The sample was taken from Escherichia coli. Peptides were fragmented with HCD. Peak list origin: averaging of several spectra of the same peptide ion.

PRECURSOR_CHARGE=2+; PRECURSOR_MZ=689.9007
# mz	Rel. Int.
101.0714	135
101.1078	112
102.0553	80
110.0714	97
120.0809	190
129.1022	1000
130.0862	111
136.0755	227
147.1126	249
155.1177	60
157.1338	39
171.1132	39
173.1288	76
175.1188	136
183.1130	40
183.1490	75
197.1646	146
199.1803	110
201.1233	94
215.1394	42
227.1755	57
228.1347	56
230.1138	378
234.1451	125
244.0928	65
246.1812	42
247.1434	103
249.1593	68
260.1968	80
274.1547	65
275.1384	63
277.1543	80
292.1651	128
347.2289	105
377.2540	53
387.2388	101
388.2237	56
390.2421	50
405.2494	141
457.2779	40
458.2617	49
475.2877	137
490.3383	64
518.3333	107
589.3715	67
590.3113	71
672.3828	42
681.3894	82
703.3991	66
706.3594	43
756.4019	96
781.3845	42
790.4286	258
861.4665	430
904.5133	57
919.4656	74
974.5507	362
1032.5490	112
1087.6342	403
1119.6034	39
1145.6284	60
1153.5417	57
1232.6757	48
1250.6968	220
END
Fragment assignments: immonium Q 101.0714 | a1 101.1078 | y1-H2O 129.1022 | y1-NH3 130.0862 | immonium Y 136.0755 | y1 147.1126 | internal SL-CO 173.1288 | internal SL-H2O 183.1130 | internal LL-CO 199.1803 | internal SL 201.1233 | internal LL 227.1755 | internal DQ 244.0928 | internal YL-CO 249.1593 | y2 260.1968 | b2-H2O 274.1547 | b2-NH3 275.1384 | internal YL 277.1543 | b2 292.1651 | y3 347.2289 | a3 377.2540 | b3-H2O 387.2388 | b3-NH3 388.2237 | internal YLL 390.2421 | b3 405.2494 | y4-H2O 457.2779 | y4-NH3 458.2617 | y4 475.2877 | a4 490.3383 | b4 518.3333 | b5 589.3715 | y5 590.3113 | prec-NH3^2+ 681.3894 | y6 703.3991 | y7 790.4286 | y8 861.4665 | b8 904.5133 | y9 974.5507 | y10 1087.6342 | b10 1119.6034 | y11 1250.6968
Proposed peptide: KYLLASLDQSLK (prob. 0.99)
Mods: none; Formula: C63H107N15O19; Theoretical neutral mass: 1377.7868 Da; Explained intensity: 72%; Source protein: L-glyceraldehyde 3-phosphate reductase (gpr, Q46851); Organism: Escherichia coli